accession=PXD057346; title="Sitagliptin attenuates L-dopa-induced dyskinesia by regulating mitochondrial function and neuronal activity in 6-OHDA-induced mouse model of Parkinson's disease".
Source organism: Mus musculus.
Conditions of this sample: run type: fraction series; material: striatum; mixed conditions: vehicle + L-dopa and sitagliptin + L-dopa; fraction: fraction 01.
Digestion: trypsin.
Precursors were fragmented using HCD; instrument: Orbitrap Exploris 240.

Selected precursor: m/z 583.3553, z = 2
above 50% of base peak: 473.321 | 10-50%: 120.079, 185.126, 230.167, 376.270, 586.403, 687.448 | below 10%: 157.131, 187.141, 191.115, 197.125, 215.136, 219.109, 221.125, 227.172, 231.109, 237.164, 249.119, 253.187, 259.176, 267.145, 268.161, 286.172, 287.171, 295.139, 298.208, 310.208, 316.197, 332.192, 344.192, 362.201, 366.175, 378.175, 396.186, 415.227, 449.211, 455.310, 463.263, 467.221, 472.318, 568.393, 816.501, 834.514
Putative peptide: IAFFTLPK(+229.16)
Reliability: confident
Chemical formula: C56[13C]4H93N10[15N]O12
Error: -12.8 ppm
Bonds covered: 6 of 7
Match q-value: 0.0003
Protein: Regulator of nonsense transcripts 1 (Upf1, Q9EPU0)
Protein positions: 337-344
Taxon: Mus musculus
Observed mass: 1164.696 Da
Fragment matches:
376.270,y1
473.321,y2
586.403,y3
687.448,y4
834.514,y5
185.126,b2
332.192,b3
455.310,y2-H2O
568.393,y3-H2O
816.501,y5-H2O
157.131,a2
187.141,internal-TL-CO
191.115,internal-AF-CO
197.125,internal-TL-H2O
215.136,internal-TL
219.109,internal-AF
221.125,internal-FT-CO
231.109,internal-FT-H2O
249.119,internal-FT
267.145,internal-FF-CO
295.139,internal-FF
344.192,internal-FTL-H2O
362.201,internal-FTL
366.175,internal-AFF
378.175,internal-FFT-H2O
396.186,internal-FFT
467.221,internal-AFFT
120.079,imm(F)
230.167,tag ion